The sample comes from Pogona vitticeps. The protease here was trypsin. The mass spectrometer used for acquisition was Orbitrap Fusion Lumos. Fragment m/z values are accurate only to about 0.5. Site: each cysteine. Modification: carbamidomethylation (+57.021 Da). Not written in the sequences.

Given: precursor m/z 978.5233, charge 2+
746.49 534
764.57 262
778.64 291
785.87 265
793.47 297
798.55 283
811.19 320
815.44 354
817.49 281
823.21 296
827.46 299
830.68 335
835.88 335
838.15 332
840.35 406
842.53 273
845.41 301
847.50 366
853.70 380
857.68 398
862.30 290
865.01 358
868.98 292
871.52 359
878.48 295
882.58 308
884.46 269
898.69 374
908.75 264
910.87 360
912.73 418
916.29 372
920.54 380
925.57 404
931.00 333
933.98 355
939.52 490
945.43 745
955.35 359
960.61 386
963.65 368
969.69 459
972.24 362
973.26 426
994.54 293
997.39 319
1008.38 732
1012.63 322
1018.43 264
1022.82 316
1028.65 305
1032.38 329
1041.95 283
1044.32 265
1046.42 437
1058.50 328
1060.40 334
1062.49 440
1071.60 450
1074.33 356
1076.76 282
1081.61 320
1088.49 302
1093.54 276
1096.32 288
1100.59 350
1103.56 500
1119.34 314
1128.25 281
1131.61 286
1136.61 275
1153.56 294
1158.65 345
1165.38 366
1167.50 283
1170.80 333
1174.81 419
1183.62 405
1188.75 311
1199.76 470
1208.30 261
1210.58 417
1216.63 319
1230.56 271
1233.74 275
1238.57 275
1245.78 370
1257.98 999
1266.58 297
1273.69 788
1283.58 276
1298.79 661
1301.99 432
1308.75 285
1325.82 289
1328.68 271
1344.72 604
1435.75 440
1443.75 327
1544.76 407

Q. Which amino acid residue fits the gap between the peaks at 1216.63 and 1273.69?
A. The residue mass of glycine (G) is 57.02, which matches the gap of 57.06.

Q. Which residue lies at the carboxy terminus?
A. Arginine [R].

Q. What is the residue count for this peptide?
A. Length: 20 residues.

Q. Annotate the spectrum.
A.
y6: 746.49
precursor-H2O++: 969.69
y9: 1046.42
y10: 1103.56
b14: 1210.58
y11: 1216.63
y12: 1273.69
y13: 1344.72
y14: 1443.75
y15: 1544.76

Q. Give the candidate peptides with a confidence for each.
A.
1) AGIAVTVAGLGGKDPVQCSR: 99%

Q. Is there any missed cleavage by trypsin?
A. The missed-cleavage count is 1, with no cut after K13.

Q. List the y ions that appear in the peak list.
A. y6, y9, y10, y11, y12, y13, y14 and y15.

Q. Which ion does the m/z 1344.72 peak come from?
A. The peak at m/z 1344.72 is the ion y13, which here means the last 13 residues (AGLGGKDPVQCSR), charge 1+.

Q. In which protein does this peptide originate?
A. protein deglycase (PARK7, A0A6J0U6X8), residues 29 to 48.